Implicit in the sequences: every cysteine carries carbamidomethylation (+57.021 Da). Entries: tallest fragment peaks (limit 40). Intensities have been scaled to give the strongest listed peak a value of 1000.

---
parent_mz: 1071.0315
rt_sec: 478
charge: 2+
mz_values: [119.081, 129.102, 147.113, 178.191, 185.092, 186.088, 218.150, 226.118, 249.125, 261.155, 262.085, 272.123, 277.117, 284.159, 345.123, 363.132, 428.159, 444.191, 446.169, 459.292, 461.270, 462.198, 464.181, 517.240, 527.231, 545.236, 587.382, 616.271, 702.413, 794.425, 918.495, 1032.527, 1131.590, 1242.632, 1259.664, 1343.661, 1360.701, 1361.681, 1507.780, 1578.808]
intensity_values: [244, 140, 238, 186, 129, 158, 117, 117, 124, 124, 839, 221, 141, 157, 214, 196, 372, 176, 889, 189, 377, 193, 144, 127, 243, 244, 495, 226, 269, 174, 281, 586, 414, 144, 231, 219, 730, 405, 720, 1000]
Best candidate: TCTTVAFTQVNSEDKGALAK
Confidence in the match: 99%
Molecular formula: C90H149N25O33S; Intensity explained: 73%; Bond coverage: 15 of 19; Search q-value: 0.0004; Precursor neutral mass: 2140.048 Da
Labelled peaks: 1578.808 = y15; 446.169 = b4-H2O; 262.085 = b2; 1360.701 = y13; 1507.780 = y14; 1032.527 = y10; 587.382 = y6; 1131.590 = y11; 918.495 = y9; 702.413 = y7; 545.236 = b5-H2O; 147.113 = y1; 1259.664 = y12; 616.271 = b6-H2O; 1343.661 = y13-NH3; 345.123 = b3-H2O; 363.132 = b3; 462.198 = int CTTV; 459.292 = y5; 464.181 = b4; 1242.632 = y12-NH3; 129.102 = y1-H2O; 249.125 = int FT; 218.150 = y2

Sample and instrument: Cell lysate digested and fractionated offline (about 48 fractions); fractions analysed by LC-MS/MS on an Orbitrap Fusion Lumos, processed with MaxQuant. The peptides result from digestion with trypsin. Spectra from Orbitrap Fusion Lumos.